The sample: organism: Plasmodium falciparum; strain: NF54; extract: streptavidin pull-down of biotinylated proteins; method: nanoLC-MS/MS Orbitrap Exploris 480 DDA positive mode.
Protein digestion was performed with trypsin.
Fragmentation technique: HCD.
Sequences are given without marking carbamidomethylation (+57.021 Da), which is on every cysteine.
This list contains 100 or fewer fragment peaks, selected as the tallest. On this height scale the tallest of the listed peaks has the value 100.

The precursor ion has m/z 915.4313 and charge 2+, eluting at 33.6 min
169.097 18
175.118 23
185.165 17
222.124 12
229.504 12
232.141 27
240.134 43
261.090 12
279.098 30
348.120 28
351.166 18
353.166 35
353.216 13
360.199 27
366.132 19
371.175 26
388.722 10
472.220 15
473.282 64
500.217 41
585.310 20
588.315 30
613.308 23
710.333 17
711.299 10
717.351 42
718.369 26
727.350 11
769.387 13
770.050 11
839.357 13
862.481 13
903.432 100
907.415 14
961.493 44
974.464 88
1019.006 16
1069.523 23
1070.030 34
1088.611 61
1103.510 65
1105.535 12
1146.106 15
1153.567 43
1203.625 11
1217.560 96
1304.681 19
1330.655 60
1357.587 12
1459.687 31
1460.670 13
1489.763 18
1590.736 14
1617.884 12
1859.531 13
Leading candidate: (-17.03)-QKMELNEAWEDLQGR
Assignment confidence: near certain
Lower-ranked matches: none
Precursor error: +3.6 ppm
Bonds covered: 13 of 14
Order not fixed by the main ion series: Q1-K2
Fragment assignments:
y1: 175.118
b2-H2O: 222.124
y2: 232.141
b2: 240.134
int(ME): 261.090
b3-H2O: 353.166
y3: 360.199
b3: 371.175
a4: 472.220
y4: 473.282
b4: 500.217
a5: 585.310
y5: 588.315
b5: 613.308
y6: 717.351
b6: 727.350
b7-NH3: 839.357
y7: 903.432
y8: 974.464
y9: 1103.510
y10: 1217.560
y11: 1330.655
b11: 1357.587
y12: 1459.687
y13: 1590.736